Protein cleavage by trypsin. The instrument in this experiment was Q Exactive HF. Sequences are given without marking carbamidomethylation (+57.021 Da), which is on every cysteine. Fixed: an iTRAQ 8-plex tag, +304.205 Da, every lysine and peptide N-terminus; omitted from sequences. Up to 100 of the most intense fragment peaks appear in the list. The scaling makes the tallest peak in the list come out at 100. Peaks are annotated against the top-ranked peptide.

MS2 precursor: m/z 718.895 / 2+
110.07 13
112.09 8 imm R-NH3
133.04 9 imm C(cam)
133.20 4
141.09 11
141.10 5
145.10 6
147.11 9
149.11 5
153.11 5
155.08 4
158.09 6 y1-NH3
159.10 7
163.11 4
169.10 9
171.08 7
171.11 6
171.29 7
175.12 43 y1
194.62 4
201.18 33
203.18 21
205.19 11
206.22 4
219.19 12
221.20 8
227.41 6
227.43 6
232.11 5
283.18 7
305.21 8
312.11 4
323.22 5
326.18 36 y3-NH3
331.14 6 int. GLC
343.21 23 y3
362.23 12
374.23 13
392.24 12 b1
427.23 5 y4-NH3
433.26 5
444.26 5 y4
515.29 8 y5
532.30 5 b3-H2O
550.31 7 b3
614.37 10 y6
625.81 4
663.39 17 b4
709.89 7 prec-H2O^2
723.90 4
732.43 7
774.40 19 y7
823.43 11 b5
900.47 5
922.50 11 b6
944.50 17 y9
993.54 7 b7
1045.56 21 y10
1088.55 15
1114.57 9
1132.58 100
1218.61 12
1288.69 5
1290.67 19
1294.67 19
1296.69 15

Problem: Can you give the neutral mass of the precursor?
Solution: Multiplying (m/z − 1.00728) by 2 gives a neutral mass of 1435.775 Da.

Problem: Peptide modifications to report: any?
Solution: Nope.

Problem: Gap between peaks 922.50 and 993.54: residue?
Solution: Taking the difference yields 71.04, in agreement with alanine (A), residue mass 71.04.

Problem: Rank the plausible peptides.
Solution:
1. STGLCVATPAR: very strong

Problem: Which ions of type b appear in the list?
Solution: b1, b3, b4, b5, b6 and b7.

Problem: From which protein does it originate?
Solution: Uncharacterized protein (LOC102189753, A0A452FKE5), residues 797 to 807; the same sequence is also encoded elsewhere (other genes: 1).